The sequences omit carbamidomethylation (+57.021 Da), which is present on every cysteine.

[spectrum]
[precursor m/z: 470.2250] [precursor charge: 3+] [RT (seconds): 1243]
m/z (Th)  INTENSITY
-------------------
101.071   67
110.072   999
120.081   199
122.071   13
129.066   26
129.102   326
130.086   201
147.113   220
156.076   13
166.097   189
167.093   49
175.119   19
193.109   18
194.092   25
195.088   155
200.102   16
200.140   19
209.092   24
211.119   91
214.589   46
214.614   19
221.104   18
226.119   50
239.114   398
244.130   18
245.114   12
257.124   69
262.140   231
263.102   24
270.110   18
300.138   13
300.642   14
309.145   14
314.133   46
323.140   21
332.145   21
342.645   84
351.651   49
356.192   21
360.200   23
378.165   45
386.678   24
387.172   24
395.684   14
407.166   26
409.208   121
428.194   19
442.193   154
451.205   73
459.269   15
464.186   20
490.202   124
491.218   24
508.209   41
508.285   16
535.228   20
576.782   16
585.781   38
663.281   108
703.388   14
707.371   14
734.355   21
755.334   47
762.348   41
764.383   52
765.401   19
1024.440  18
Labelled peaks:
147.113	y1 +K
262.140	y2 +D
409.208	y3 +F
707.371	y6 +AQV
585.781	y11++
239.114	b2 +HT
508.209	b5 +PGD
323.140	b6++ +H
351.651	b7++ +G
387.172	b8++ +A
451.205	b9++ +Q
129.102	y1-H2O
130.086	y1-NH3
244.130	y2-H2O
245.114	y2-NH3
576.782	y11-H2O++
221.104	b2-H2O
490.202	b5-H2O
314.133	b6-H2O++
342.645	b7-H2O++
378.165	b8-H2O++
442.193	b9-H2O++
211.119	a2
129.066	int(GA)
167.093	int(HG-CO)
195.088	int(HG)
200.102	int(AQ)
257.124	int(GAQ)
263.102	int(FD)
270.110	int(PGD)
356.192	int(GAQV)
407.166	int(PGDH)
464.186	int(PGDHG)
535.228	int(PGDHGA)
101.071	Q immonium
110.072	H immonium
120.081	F immonium
Ranked matches:
1) HTPGDHGAQVFDK	confident
Calculated monoisotopic mass: 1407.6531 Da
Precursor error: +0.0 ppm
Matched intensity: 81%
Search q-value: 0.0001
Taxon: Dreissena polymorpha
Neutral mass: 1407.653 Da
Stretches of unproven order: H1-T2, P3-D5

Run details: The origin of the sample is Dreissena polymorpha. The protease used was trypsin. Mass spectrometer used: Q Exactive HF.